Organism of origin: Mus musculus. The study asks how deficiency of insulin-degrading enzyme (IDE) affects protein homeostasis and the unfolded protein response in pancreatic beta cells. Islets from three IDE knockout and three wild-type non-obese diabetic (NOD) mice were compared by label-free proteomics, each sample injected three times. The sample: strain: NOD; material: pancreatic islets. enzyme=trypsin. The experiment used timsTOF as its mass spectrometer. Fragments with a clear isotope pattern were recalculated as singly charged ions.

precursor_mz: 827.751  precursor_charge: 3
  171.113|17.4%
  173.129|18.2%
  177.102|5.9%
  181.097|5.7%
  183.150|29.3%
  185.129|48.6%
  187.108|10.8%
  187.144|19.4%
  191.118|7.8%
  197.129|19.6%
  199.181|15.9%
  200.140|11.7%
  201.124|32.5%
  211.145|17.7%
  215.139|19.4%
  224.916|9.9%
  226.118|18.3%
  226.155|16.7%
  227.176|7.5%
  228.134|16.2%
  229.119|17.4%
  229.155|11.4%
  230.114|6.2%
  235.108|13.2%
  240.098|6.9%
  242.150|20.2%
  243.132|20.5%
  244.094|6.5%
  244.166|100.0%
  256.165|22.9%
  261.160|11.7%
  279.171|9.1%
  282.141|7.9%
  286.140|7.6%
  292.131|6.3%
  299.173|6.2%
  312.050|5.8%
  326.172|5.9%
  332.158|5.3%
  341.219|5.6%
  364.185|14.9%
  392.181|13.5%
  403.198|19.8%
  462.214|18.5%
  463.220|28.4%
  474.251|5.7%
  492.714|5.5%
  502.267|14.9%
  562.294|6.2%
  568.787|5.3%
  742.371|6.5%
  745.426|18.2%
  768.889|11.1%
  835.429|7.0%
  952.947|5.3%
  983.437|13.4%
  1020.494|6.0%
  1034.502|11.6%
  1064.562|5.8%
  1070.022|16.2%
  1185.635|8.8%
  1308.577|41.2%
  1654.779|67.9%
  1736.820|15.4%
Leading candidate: IAAFADAAVDPIDFPLAPAYAVPK plus a potassium ion in place of a proton (+37.956 Da), site not determined (40%)
Observed mass: 2480.231 Da
Assigned peaks:
| m/z | ion |
|---|---|
| 244.166 | y2 |
| 745.426 | y7 |
| 185.129 | b2 |
| 256.165 | b3 |
| 1308.577 | b13 |
| 1736.820 | b17 |
| 226.155 | y2-18 |
| 242.150 | int AAV |
| 326.172 | int PID |
| 332.158 | int PAY |
| 403.198 | int APAY |
| 502.267 | int PAYAV |